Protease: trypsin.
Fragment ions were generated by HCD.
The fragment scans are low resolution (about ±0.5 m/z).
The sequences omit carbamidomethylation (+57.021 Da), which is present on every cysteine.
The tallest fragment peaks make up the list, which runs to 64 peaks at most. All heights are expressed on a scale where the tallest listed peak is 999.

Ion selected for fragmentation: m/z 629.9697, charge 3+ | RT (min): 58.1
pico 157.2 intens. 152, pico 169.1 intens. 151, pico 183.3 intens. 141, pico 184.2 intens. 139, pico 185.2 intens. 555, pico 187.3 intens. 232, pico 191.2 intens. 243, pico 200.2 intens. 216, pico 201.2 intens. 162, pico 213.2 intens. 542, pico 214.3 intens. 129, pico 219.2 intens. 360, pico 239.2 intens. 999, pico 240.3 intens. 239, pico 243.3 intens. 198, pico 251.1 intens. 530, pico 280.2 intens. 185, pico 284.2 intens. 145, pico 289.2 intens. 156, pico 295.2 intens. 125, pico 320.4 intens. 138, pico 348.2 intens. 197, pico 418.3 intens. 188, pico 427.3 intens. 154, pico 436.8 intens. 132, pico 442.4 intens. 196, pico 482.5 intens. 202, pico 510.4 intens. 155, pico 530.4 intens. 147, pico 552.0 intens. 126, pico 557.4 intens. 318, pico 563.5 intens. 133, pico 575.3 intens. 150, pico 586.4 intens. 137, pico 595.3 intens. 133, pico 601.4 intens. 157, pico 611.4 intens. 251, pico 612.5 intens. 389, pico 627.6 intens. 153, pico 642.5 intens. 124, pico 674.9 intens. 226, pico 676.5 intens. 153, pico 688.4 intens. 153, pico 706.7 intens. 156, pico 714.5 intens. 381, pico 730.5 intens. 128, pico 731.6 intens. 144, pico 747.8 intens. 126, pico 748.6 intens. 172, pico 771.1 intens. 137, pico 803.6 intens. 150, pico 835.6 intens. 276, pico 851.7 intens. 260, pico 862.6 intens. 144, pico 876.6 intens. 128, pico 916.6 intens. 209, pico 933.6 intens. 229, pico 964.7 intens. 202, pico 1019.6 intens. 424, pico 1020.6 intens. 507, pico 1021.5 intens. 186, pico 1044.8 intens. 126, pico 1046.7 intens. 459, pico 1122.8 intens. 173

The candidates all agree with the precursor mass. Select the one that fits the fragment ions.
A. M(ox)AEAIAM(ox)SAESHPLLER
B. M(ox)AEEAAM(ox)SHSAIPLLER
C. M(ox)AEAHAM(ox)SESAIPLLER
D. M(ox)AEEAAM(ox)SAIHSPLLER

M(ox)AEEAAM(ox)SAIHSPLLER, choice D.

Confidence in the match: high, 99%
Labelled peaks: 157.2: y1-H2O; 191.2: a2; 219.2: b2; 348.2: b3; 427.3: b8 2+; 530.4: y4; 557.4: y15 3+; 601.4: b6-H2O; 627.6: y5; 706.7: y13 2+; 714.5: y6; 771.1: y14 2+; 835.6: y15 2+; 851.7: y7; 964.7: y8; 1122.8: y10